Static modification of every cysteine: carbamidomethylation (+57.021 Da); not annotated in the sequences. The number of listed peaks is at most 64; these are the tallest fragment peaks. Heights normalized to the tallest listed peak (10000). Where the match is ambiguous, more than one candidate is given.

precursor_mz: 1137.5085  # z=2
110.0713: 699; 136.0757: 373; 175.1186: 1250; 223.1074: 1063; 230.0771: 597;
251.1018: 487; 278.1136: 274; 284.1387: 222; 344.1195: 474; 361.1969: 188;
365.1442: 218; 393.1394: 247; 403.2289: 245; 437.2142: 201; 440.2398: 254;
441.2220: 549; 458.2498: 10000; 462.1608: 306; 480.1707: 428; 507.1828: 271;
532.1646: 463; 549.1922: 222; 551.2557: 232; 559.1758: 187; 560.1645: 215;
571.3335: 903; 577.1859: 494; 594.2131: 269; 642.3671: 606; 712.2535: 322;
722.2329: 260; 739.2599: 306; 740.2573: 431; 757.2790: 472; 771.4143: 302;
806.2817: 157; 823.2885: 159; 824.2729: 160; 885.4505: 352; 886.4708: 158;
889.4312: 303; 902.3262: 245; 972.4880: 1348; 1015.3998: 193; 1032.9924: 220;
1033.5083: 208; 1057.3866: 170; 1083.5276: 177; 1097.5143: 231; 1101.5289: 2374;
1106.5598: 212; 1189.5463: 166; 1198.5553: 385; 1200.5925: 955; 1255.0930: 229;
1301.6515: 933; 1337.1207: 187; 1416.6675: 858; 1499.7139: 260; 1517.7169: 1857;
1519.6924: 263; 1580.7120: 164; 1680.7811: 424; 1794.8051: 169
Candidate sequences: {"SYNDNYTDTVESNEAIPWR": "confident"}
Elemental formula: C98H140N26O37 | Precursor mass error: +6.7 ppm | Share of listed intensity explained: 80% | Backbone bonds with an ion: 17 of 18 | Precursor neutral mass: 2273.002 Da | Order not shown by the fragments: S1-Y2
Ions assigned: 175.1186 -> y1, 361.1969 -> y2, 458.2498 -> y3, 571.3335 -> y4, 642.3671 -> y5, 771.4143 -> y6, 885.4505 -> y7, 972.4880 -> y8, 1101.5289 -> y9, 1200.5925 -> y10, 1301.6515 -> y11, 1416.6675 -> y12, 1517.7169 -> y13, 1680.7811 -> y14, 251.1018 -> b2, 365.1442 -> b3, 480.1707 -> b4, 594.2131 -> b5, 757.2790 -> b6, 440.2398 -> y3-H2O, 441.2220 -> y3-NH3, 1083.5276 -> y9-H2O, 1499.7139 -> y13-H2O, 462.1608 -> b4-H2O, 577.1859 -> b5-NH3, 739.2599 -> b6-H2O, 223.1074 -> a2, 230.0771 -> internal ND, 278.1136 -> internal YN, 284.1387 -> internal PW, 344.1195 -> internal NDN, 393.1394 -> internal YND, 507.1828 -> internal YNDN, 136.0757 -> Imm-Y

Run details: Protease used: trypsin. Precursors were fragmented using HCD; instrument: Q Exactive.